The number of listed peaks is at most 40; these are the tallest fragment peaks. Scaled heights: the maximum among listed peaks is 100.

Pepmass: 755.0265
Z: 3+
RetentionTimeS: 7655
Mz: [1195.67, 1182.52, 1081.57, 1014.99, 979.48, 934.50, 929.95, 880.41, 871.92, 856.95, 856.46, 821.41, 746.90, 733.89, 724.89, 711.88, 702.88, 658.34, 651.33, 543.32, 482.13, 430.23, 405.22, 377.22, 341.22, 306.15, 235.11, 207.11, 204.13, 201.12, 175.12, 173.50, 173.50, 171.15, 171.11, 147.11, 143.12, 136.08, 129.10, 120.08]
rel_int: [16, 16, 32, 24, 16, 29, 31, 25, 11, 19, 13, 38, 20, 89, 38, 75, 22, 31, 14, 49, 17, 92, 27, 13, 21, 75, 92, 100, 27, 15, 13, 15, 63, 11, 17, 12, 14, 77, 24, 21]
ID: AYAVVC(cm)DC(cm)KLFLYDLPEGK
Estimated probability: 99%
PTMs: carboxymethylation on C6 and carboxymethylation on C8 | Chemical formula: C103H155N21O32S2 | Error: -0.5 ppm | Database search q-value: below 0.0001 | Taxon: Homo sapiens | Neutral mass: 2262.058 Da | Residues the ladder does not order: A1-Y2, C6-L10, P16-E17
Fragment assignments:
120.08 → imm F
129.10 → y(1)-H2O
136.08 → imm Y
143.12 → internal-AV-CO
147.11 → y(1)
171.11 → internal-AV
204.13 → y(2)
207.11 → a(2)
235.11 → b(2)
306.15 → b(3)
377.22 → a(4)
405.22 → b(4)
430.23 → y(4)
543.32 → y(5)
658.34 → y(6)
821.41 → y(7)
880.41 → y(14)++
929.95 → y(15)++
934.50 → y(8)
979.48 → y(16)++
1014.99 → y(17)++
1081.57 → y(9)
1182.52 → b(10)

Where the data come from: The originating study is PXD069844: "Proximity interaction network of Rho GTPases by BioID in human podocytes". This one is from Homo sapiens. Conditions of this sample: material: immortalized podocytes, streptavidin pulldown; treatment: BioID bait Cdc42; genotype: wild type. The protease here was trypsin. Tandem mass spectra were obtained on Orbitrap Fusion.